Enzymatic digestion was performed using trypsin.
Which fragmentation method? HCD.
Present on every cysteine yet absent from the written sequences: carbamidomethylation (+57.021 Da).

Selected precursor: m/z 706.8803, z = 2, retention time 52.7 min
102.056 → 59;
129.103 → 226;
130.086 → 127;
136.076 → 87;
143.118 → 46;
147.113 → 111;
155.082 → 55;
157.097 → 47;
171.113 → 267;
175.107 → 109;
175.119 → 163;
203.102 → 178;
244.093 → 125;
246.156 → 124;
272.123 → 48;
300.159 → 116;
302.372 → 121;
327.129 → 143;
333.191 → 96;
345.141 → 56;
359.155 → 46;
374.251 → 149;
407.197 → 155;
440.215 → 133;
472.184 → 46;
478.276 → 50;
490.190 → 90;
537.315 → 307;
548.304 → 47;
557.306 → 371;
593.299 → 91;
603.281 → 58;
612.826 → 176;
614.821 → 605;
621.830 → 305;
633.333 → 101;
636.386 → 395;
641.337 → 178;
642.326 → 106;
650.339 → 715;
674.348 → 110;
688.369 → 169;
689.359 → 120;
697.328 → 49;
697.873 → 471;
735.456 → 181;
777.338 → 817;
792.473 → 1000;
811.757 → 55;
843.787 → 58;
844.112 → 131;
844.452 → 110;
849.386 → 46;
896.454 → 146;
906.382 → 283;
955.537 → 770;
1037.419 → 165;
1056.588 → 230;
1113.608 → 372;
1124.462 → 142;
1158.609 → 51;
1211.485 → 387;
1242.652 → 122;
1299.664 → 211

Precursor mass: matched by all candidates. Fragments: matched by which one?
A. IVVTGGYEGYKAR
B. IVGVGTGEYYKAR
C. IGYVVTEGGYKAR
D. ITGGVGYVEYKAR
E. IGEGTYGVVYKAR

E = IGEGTYGVVYKAR. Compare the matched b and y ions: 6 for A, 6 for B, 9 for C, 6 for D and 18 for E.

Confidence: 99%
Peak identities: imm(E) 102.056; int GV-CO 129.103; imm(Y) 136.076; a2 143.118; int GV 157.097; b2 171.113; y1 175.119; int GEG 244.093; y2 246.156; b3 300.159; int GEGT 345.141; y3 374.251; b5-H2O 440.215; y8++ 478.276; y4 537.315; y10-H2O++ 548.304; y10++ 557.306; b6-H2O 603.281; y11-H2O++ 612.826; y11++ 621.830; y5 636.386; y12-H2O++ 641.337; y12++ 650.339; p-H2O++ 697.873; y6 735.456; y7 792.473; y8 955.537; y9 1056.588; y10 1113.608; y11 1242.652; y12 1299.664